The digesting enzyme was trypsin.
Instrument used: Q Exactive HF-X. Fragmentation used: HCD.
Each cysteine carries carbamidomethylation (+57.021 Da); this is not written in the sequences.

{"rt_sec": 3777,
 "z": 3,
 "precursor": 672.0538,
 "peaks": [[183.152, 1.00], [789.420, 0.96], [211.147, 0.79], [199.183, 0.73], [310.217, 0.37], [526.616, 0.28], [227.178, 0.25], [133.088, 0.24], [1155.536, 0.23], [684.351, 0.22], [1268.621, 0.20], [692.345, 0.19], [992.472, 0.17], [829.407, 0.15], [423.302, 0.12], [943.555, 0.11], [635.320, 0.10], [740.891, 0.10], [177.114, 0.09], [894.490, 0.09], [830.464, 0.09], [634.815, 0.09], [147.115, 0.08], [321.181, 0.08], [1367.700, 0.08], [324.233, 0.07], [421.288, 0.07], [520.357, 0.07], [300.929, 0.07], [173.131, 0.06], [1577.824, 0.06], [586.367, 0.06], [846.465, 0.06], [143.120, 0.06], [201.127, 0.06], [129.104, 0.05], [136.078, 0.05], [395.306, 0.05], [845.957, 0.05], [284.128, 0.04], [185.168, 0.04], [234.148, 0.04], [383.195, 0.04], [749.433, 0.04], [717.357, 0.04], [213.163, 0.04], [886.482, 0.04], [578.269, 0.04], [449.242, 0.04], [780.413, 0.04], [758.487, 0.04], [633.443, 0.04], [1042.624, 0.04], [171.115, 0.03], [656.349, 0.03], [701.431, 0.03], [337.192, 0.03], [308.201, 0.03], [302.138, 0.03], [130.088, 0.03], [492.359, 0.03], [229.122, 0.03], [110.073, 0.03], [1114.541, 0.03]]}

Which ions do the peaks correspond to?
147.115 is y1 +K, 234.148 is y2 +S, 321.181 is y3 +S, 449.242 is y4 +Q, 635.320 is y5 +W, 692.345 is y6 +G, 829.407 is y7 +H, 992.472 is y8 +Y, 1155.536 is y9 +Y, 578.269 is y9++, 1268.621 is y10 +I, 634.815 is y10++, 1367.700 is y11 +V, 684.351 is y11++, 740.891 is y12++ +L, 1577.824 is y13 +P, 789.420 is y13++, 845.957 is y14++ +L, 894.490 is y15++ +P, 227.178 is b2 +LL, 324.233 is b3 +P, 129.104 is y1-H2O, 130.088 is y1-NH3, 780.413 is y13-H2O++, 199.183 is a2, 183.152 is int LP-CO, 185.168 is int LV-CO, 211.147 is int LP, 213.163 is int LV, 308.201 is int PLP, 310.217 is int PLV, 421.288 is int LPLP, 423.302 is int LPLV, 520.357 is int PLPLV, 586.367 is int PLVIY, 633.443 is int PLPLVI, 749.433 is int PLVIYY, 110.073 is immonium H, 136.078 is immonium Y, 846.465 is y14++ 13C

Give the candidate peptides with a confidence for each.
LLPLPLVIYYHGWQSSK
Confidence: confident

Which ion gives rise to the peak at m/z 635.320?
m/z 635.320 represents y5, namely the last 5 residues (WQSSK), charge 1+.

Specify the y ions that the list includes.
y1, y2, y3, y4, y5, y6, y7, y8, y9, y10, y11, y12, y13, y14 and y15.

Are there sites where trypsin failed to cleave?
Missed cleavages: none.

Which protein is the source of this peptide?
S9 family serine peptidase (CKN69_03205, A0A2R7ZQP2, Carnobacterium divergens), residues 25 to 41.